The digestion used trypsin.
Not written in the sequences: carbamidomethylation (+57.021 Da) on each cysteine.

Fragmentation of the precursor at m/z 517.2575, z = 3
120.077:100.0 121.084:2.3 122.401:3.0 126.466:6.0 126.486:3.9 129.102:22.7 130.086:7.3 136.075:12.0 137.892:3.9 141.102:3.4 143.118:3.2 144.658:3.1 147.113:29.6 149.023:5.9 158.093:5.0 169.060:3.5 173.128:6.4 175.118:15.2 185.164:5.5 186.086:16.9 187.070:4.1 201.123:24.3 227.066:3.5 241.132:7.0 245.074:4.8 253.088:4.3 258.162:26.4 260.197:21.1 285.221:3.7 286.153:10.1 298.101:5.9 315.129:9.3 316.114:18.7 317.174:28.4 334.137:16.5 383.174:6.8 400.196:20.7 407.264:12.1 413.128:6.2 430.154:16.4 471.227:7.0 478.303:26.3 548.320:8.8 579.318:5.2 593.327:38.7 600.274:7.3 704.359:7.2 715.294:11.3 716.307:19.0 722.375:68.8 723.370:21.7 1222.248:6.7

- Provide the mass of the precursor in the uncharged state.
  With 1.00728 as the proton mass, (m/z − 1.00728) × 3 = 1548.751 Da.

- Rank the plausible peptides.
  WVNAEDIEDAFLK, very high

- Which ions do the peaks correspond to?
  722.375 [y6+], 593.327 [y5+], 147.113 [y1+], 258.162 [a2+], 478.303 [y4+], 129.102 [y1-H2O+], 260.197 [y2+], 400.196 [b3+], 316.114 [AED internal], 186.086 [NA internal], 334.137 [DAF internal], 430.154 [NAED internal], 407.264 [y3+], 715.294 [b6+], 286.153 [b2+], 315.129 [NAE internal], 600.274 [b5+], 130.086 [y1-NH3+], 704.359 [y6-H2O+], 471.227 [b4+], 383.174 [b3-NH3+], 298.101 [AED-H2O internal], 158.093 [NA-CO internal], 245.074 [ED internal], 187.070 [DA internal], 227.066 [ED-H2O internal]

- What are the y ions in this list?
  y1, y2, y3, y4, y5 and y6.

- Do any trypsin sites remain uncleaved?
  Missed sites: 0.